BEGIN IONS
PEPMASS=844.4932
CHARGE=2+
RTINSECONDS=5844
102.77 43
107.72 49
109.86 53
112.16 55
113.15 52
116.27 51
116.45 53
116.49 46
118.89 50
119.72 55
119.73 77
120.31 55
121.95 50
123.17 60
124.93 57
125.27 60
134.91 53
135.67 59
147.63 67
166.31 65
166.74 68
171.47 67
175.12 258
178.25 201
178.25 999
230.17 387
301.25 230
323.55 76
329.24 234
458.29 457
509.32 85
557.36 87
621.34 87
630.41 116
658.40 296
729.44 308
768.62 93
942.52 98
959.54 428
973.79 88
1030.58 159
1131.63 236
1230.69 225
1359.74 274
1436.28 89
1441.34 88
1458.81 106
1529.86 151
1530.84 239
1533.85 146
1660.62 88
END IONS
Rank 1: (+229.16)-VEVTAPLQGM(+31.99)ILR
Certainty: high
Calculated monoisotopic mass: 1686.9541 Da
Mass error: +10.5 ppm
Matched intensity: 51%
Backbone bonds with an ion: 7 of 12
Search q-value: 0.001
Source protein: Ribosome hibernation promoting factor (hpf, B8FYZ1)
Protein positions: 50-62
Taxon: Desulfitobacterium hafniense
Measured neutral mass: 1686.972 Da
Order not fixed by the main ion series: P6-Q8, G9-L12
Fragment annotation:
| m/z | ion |
|---|---|
| 175.12 | y1 |
| 230.17 | tag ion |
| 301.25 | a1 |
| 329.24 | b1 |
| 458.29 | b2 |
| 557.36 | b3 |
| 621.34 | y5 |
| 630.41 | a4 |
| 658.40 | b4 |
| 729.44 | b5 |
| 942.52 | y8-NH3 |
| 959.54 | y8 |
| 1030.58 | y9 |
| 1131.63 | y10 |
| 1230.69 | y11 |
| 1359.74 | y12 |

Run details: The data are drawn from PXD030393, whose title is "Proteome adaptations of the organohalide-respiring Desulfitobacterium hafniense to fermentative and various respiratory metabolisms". Source species: Desulfitobacterium hafniense DCB-2. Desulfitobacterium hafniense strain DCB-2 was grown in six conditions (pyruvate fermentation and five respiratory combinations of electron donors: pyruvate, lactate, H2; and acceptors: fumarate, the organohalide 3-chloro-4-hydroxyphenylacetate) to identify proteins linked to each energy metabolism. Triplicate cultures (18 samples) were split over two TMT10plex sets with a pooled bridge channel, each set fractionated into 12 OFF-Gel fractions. Conditions of this sample: strain: DCB-2; material: cells; extract: OFF-Gel peptide fraction; fraction: 08. Peptides were generated by digestion with trypsin. The peptide ions were fragmented by HCD; the mass spectrometer was Orbitrap Fusion Lumos.